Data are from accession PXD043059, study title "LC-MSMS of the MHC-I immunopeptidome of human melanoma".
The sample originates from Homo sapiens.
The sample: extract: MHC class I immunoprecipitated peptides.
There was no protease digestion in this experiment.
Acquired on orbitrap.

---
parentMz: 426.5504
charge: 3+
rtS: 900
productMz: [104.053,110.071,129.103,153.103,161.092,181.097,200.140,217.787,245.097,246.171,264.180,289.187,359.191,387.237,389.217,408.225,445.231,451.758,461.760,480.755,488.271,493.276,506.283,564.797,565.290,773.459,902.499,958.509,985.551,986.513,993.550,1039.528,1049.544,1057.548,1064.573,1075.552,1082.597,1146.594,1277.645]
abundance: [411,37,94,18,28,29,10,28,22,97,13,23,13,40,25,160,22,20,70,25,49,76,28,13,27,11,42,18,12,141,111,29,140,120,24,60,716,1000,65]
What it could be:
  M[Oxidation]PMEERKAKAA	65%
  MPM[Oxidation]EERKAKAA	30%
The doubt is over which residue is modified.
Protein match: Protein SDA1 homolog (SDAD1, Q9NVU7); Protein's organism: Homo sapiens
Marked peaks for the first candidate: y2 (161.09); y3 (289.19); y7 (773.46); y7²⁺ (387.24); y8 (902.50); y8²⁺ (451.76); b2 (245.10); b2-CH4SO (181.10); immonium M (104.05)